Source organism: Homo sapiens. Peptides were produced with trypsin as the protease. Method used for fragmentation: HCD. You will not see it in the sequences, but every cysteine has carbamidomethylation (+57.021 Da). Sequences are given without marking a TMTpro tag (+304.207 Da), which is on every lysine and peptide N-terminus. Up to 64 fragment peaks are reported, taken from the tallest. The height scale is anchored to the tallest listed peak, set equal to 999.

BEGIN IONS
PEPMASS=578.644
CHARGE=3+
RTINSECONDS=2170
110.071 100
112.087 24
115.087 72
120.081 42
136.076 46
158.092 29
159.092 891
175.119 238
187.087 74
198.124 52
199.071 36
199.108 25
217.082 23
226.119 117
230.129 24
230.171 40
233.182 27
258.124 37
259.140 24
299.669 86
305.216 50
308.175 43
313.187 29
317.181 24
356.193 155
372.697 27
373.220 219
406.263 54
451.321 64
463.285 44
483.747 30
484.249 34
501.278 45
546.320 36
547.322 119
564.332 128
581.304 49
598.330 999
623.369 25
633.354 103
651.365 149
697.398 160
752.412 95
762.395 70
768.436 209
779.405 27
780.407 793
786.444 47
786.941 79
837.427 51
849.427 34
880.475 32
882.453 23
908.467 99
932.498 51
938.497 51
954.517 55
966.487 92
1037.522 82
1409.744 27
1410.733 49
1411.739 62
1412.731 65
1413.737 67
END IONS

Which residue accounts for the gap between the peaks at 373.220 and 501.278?
Here the gap is 128.058, a match for glutamine (Q) with its residue mass of 128.059.

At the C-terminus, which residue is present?
Arginine, R.

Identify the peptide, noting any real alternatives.
TGTSEWAVPQPTR (99%)

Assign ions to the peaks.
112.087 immonium R-NH3
158.092 y1-NH3
159.092 immonium W
175.119 y1
198.124 internal-PQ-CO
199.071 internal-SE-H2O
199.108 internal-PT
217.082 internal-SE
226.119 internal-PQ
230.129 internal-WA-CO
258.124 internal-WA
259.140 y2-NH3
299.669 y5++
305.216 cleaved tag
356.193 y3-NH3
373.220 y3
406.263 b1
463.285 b2
484.249 y4-NH3
501.278 y4
546.320 b3-H2O
564.332 b3
581.304 y5-NH3
598.330 y5
623.369 a4
633.354 b4-H2O
651.365 b4
697.398 y6
752.412 a5
762.395 b5-H2O
768.436 y7
780.407 b5
938.497 a6
954.517 y8
966.487 b6
1037.522 b7

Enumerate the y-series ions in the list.
y1, y3, y4, y5, y6, y7 and y8.

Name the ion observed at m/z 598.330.
mz=598.330; ion=y5; description=the last 5 residues (PQPTR), charge 1+